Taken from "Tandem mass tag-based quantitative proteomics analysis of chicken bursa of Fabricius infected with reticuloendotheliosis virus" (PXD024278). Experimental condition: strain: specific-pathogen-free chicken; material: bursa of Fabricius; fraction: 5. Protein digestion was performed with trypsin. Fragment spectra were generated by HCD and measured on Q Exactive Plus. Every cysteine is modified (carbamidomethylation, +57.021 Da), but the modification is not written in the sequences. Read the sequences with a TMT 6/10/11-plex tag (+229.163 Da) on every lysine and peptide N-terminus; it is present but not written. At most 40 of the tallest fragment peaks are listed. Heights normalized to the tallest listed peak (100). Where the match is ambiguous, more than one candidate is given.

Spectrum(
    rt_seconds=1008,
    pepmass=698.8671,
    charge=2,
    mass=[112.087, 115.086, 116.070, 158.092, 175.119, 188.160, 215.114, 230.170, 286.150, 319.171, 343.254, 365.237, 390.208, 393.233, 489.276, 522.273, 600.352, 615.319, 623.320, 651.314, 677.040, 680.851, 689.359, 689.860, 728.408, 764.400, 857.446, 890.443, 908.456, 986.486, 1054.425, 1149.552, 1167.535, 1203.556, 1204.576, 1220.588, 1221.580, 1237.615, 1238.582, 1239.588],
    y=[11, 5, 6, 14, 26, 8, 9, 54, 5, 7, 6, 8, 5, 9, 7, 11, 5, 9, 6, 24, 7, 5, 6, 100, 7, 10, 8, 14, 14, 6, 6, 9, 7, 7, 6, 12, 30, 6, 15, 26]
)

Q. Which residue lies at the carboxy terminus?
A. Arginine, R.

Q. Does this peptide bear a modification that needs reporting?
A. No.

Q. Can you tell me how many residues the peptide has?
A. It has 10 residues.

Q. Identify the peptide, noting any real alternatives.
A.
1) YEELQTTAGR | confident, 99%

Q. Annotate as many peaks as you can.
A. precursor-H2O++ 689.860 | tag ion 230.170 | y1 175.119 | b3 651.314 | y1-NH3 158.092 | b2 522.273 | imm. R-NH3 112.087 | b4 764.400 | b1 393.233 | y2-NH3 215.114 | y6-H2O 615.319 | y8-H2O 857.446 | a1 365.237 | y7-H2O 728.408 | a3 623.320 | y9-H2O 986.486 | y3-NH3 286.150

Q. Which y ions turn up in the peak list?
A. y1.

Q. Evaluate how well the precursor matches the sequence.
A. m/z calculated: 698.8671. Resulting error: 0.0 ppm.

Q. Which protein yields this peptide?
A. IF rod domain-containing protein (KRT75L2, A0A8V1A4P1), residues 389 to 398.